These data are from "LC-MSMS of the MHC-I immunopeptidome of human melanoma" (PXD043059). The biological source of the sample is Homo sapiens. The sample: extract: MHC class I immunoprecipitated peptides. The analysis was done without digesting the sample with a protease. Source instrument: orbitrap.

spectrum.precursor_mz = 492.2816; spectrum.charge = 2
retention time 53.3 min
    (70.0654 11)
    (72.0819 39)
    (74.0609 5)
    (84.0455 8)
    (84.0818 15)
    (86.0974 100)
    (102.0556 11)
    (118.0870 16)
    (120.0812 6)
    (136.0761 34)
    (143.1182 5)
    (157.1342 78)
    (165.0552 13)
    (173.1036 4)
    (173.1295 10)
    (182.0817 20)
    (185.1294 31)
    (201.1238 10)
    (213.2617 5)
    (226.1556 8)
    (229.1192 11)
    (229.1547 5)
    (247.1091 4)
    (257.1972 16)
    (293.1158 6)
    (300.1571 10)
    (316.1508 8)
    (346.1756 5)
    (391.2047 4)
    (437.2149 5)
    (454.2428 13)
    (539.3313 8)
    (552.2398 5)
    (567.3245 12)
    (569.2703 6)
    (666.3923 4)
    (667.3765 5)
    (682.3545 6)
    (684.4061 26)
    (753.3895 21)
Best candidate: ALDPKNNLV, probability 0.98
PTMs: none | Formula: C43H74N12O14 | Calculated monoisotopic mass: 982.5447 Da | Mass error: +4.0 ppm | Intensity explained: 67% | From protein: Peptidyl-glycine alpha-amidating monooxygenase (PAM, P19021) | Residues: 518-526 | Measured neutral mass: 982.549 Da
Fragment annotation:
immonium P	70.07
immonium V	72.08
immonium K-NH3	84.08
immonium L/I	86.10
y(1)	118.09
a(2)	157.13
b(2)	185.13
internal LD-CO	201.12
internal PK	226.16
internal LD	229.12
b(3)	300.16
internal PKNN	454.24
internal PKNNL	567.32
y(6)-NH3	667.38
y(6)	684.41
b(7)	753.39